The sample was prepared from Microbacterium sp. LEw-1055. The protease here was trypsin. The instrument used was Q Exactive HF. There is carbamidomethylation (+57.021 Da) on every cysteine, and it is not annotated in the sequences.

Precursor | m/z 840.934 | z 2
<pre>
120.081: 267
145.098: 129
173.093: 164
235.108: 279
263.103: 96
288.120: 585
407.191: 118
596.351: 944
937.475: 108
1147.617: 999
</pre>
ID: TADFVPLPEDPAGPVR
Estimated probability: 0.90
Also possible: n/a
Elemental formula: C76H117N19O24; Monoisotopic mass: 1679.8519 Da; Bond coverage: 5 of 15; Observed mass: 1679.853 Da
Peak assignments: {"120.081": "immonium F", "145.098": "a2", "173.093": "b2", "235.108": "int. DF-CO", "263.103": "int. DF", "288.120": "b3", "596.351": "y6", "937.475": "y9", "1147.617": "y11"}